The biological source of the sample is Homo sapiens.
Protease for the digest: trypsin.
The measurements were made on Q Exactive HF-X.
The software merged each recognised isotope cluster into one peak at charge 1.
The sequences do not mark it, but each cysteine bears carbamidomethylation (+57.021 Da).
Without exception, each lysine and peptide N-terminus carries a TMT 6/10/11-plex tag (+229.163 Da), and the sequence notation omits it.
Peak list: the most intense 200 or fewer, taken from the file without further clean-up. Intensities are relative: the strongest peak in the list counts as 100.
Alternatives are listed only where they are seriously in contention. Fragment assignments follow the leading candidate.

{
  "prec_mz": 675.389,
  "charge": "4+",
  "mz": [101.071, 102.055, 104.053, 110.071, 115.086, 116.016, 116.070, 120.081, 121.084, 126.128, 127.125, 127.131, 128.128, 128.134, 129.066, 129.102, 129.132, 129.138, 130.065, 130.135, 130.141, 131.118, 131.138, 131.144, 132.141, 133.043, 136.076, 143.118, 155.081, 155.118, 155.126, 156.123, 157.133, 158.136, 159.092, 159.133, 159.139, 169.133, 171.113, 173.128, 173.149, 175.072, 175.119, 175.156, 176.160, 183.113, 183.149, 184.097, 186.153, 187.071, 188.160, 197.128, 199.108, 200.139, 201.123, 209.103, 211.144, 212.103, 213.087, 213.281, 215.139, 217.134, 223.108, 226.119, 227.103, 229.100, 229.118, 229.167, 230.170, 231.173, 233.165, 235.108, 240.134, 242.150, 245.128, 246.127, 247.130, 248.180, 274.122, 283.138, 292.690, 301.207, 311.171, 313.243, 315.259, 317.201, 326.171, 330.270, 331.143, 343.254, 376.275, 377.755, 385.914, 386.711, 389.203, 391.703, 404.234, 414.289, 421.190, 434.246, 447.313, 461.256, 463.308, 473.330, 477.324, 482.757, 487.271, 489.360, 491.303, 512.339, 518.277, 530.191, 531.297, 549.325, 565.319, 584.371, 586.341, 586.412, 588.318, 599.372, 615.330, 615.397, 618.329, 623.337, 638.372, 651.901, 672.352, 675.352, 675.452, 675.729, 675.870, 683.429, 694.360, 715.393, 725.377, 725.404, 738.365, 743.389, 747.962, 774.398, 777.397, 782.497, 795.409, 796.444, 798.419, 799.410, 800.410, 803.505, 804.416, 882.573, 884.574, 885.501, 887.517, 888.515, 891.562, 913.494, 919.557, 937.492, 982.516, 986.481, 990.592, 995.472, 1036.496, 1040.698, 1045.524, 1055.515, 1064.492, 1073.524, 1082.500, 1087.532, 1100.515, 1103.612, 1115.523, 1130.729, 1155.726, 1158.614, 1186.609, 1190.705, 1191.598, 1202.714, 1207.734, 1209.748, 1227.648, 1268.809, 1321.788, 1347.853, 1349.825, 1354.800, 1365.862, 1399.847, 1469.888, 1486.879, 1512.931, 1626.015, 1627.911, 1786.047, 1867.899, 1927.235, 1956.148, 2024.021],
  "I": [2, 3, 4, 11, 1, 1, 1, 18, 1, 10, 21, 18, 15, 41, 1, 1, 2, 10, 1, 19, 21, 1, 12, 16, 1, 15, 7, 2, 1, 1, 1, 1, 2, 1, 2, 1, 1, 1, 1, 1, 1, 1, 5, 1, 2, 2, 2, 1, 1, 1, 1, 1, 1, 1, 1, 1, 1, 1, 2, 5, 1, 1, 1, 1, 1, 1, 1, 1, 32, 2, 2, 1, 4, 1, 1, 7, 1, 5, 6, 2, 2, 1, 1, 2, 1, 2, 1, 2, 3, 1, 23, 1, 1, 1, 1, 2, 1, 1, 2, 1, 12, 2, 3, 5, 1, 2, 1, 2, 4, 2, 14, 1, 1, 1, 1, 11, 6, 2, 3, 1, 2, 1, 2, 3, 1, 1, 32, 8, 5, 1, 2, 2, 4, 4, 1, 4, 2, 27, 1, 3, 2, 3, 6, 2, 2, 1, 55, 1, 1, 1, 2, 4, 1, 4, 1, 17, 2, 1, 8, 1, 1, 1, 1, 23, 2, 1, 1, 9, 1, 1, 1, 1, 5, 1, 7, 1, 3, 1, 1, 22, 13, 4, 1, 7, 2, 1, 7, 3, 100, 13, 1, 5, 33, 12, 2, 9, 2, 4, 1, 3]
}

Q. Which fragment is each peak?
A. 376.28 [y1+ +K] | 447.31 [y2+ +A] | 584.37 [y3+ +H] | 292.69 [y3++] | 1040.70 [y5+ +KV] | 1155.73 [y6+ +D] | 385.91 [y6+++] | 1268.81 [y7+ +L] | 1365.86 [y8+ +P] | 1512.93 [y9+ +F] | 1626.02 [y10+ +L] | 1786.05 [y11+ +C] | 1956.15 [y13+ +GL] | 317.20 [b1+ +S] | 404.23 [b2+ +S] | 461.26 [b3+ +G] | 518.28 [b4+ +G] | 615.33 [b5+ +P] | 672.35 [b6+ +G] | 743.39 [b7+ +A] | 800.41 [b8+ +G] | 913.49 [b9+ +L] | 1073.52 [b10+ +C] | 1186.61 [b11+ +L] | 512.34 [y5-NH3++] | 1347.85 [y8-H2O+] | 747.96 [y9-H2O++] | 725.38 [b7-H2O+] | 1055.52 [b10-H2O+] | 715.39 [a7+] | 885.50 [a9+] | 1045.52 [a10+] | 1158.61 [a11+] | 101.07 [GA-CO internal] | 129.07 [GA internal] | 143.12 [GL-CO internal] | 155.08 [GP internal] | 171.11 [GL internal] | 183.15 [PL-CO internal] | 201.12 [LD-CO internal] | 209.10 [HA internal] | 211.14 [PL internal] | 212.10 [GGP internal] | 217.13 [FP-CO internal] | 226.12 [PGA internal] | 229.12 [LD internal] | 242.15 [AGL internal] | 245.13 [FP internal] | 246.13 [LC-CO internal] | 274.12 [LC internal] | 283.14 [GPGA internal] | 326.17 [PLD internal] | 331.14 [GLC internal] | 421.19 [CLF internal] | 683.43 [PLDK internal] | 782.50 [PLDKV internal] | 919.56 [PLDKVH internal] | 110.07 [Imm-H] | 120.08 [Imm-F] | 133.04 [Imm-C(cam)] | 230.17 [cleaved tag] | 126.13 [tag reporter] | 127.13 [tag reporter] | 127.13 [tag reporter] | 128.13 [tag reporter] | 128.13 [tag reporter] | 129.13 [tag reporter] | 129.14 [tag reporter] | 130.14 [tag reporter] | 130.14 [tag reporter] | 131.14 [tag reporter] | 131.14 [tag reporter] | 121.08 [Imm-F isotope] | 132.14 [tag reporter isotope] | 231.17 [cleaved tag isotope] | 247.13 [LC-CO internal isotope]

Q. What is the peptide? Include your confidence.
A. SSGGPGAGLCLFPLDKVHAK
Certainty: 99%
Also possible: none in contention

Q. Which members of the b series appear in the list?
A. b1, b2, b3, b4, b5, b6, b7, b8, b9, b10 and b11.

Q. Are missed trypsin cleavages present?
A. No cut occurred after K16, so the count is 1.

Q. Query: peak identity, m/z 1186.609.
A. The annotation at m/z 1186.609 is b11+, which stands for the first 11 residues (SSGGPGAGLCL), charge 1+.